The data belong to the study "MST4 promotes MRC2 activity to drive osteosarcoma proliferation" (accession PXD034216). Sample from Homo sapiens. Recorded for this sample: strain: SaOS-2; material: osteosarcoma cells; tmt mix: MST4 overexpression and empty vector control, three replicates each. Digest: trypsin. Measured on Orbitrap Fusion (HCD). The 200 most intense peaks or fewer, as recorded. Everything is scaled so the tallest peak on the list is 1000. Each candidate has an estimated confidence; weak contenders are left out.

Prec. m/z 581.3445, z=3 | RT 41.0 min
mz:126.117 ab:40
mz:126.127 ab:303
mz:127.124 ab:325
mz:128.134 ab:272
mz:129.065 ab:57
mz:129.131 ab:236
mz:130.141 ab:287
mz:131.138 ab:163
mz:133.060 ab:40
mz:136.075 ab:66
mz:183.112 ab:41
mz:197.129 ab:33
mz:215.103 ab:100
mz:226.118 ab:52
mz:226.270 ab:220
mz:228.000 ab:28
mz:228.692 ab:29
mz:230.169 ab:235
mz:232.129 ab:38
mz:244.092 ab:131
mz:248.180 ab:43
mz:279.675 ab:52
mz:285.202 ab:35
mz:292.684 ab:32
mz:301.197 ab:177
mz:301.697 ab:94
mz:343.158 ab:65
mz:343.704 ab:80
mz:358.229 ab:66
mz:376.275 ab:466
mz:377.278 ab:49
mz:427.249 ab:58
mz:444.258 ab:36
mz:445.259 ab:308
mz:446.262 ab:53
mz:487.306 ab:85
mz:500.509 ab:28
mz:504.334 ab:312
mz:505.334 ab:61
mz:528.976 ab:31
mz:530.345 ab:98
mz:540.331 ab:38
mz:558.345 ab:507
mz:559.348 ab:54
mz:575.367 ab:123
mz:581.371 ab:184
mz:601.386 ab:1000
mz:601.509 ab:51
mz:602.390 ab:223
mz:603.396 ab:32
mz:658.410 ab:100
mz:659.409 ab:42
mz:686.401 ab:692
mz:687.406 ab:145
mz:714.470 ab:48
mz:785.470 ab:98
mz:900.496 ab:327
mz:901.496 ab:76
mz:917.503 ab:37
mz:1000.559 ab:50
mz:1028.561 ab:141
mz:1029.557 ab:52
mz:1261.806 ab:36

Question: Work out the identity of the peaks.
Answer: reporter ion = 126.117 | reporter ion = 126.127 | reporter ion = 127.124 | reporter ion = 128.134 | reporter ion = 129.131 | reporter ion = 130.141 | reporter ion = 131.138 | VD internal = 215.103 | PQ internal = 226.118 | whole tag = 230.169 | DQ internal = 244.092 | y_3-NH3 2+ = 292.684 | y_3 2+ = 301.197 | y_3 2+ iso1 = 301.697 | QVD internal = 343.158 | b_2 = 358.229 | y_1 = 376.275 | y_1 iso1 = 377.278 | b_3-H2O = 427.249 | b_3 = 445.259 | b_3 iso1 = 446.262 | y_2-NH3 = 487.306 | y_2 = 504.334 | y_2 iso1 = 505.334 | a_4 = 530.345 | b_4-H2O = 540.331 | b_4 = 558.345 | b_4 iso1 = 559.348 | y_3 = 601.386 | y_3 iso1 = 602.390 | y_3 iso2 = 603.396 | a_5 = 658.410 | a_5 iso1 = 659.409 | b_5 = 686.401 | b_5 iso1 = 687.406 | y_4 = 714.470 | b_6 = 785.470 | b_7 = 900.496 | b_7 iso1 = 901.496 | a_8 = 1000.559 | b_8 = 1028.561 | b_8 iso1 = 1029.557

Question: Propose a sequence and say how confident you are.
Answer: [TMT6plex]-GASLQVDQLPQK[TMT6plex] (secure)

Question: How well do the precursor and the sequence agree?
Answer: Calculation gives m/z 581.3453, hence an error of -1.3 ppm.